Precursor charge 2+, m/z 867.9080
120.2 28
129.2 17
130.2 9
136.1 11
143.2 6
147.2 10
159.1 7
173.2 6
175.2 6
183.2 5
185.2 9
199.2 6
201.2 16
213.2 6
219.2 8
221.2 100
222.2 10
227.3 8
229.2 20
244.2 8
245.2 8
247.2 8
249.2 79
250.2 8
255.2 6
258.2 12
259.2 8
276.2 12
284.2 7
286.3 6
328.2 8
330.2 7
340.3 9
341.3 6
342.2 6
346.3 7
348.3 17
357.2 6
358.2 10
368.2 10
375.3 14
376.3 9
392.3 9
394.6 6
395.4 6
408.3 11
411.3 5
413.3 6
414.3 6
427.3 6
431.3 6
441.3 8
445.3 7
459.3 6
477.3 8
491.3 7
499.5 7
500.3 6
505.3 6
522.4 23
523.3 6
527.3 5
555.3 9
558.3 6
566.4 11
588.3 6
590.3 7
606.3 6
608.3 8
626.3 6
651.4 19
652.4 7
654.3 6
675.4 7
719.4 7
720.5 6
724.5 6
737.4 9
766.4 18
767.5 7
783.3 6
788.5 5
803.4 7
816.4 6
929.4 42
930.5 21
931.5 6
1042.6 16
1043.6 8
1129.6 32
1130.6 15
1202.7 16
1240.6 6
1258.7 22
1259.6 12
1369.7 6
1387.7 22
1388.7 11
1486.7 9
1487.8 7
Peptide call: TFVEESIYDEFVEK 99%
Modifications: none | Formula: C80H115N15O28 | Calculated monoisotopic mass: 1733.8036 Da | Precursor error: -1.2 ppm | Bond coverage: 12 of 13 | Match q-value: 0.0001 | Taxon: Exaiptasia diaphana
Assigned peaks: 221.2 a2 | 249.2 b2 | 929.4 y7 | 1129.6 y9 | 120.2 imm(F) | 522.4 y4 | 1387.7 y11 | 1258.7 y10 | 930.5 y7 13C | 651.4 y5 | 766.4 y6 | 129.2 y1-H2O | 348.3 b3 | 1042.6 y8 | 1130.6 y9 13C | 375.3 y3 | 276.2 y2 | 1259.6 y10 13C | 258.2 y2-H2O | 136.1 imm(Y) | 1388.7 y11 13C | 358.2 y3-NH3 | 147.2 y1 | 1486.7 y12 | 1043.6 y8 13C | 477.3 b4 | 767.5 y6 13C | 652.4 y5 13C | 675.4 b6-H2O | 1487.8 y12 13C | 330.2 b3-H2O | 588.3 b5-H2O | 606.3 b5 | 505.3 y4-NH3 | 357.2 y3-H2O | 1240.6 y10-H2O | 1369.7 y11-H2O | 523.3 y4 13C | 459.3 b4-H2O | 788.5 b7-H2O

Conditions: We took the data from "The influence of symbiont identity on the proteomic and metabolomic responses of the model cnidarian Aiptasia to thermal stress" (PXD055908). The sample was taken from Exaiptasia diaphana. Conditions of this sample: material: host tissue fraction (symbionts removed). Proteolysis: trypsin. Note that the data were acquired on Orbitrap Fusion Lumos with HCD fragmentation. MS2 resolution: low (0.5 m/z tolerance).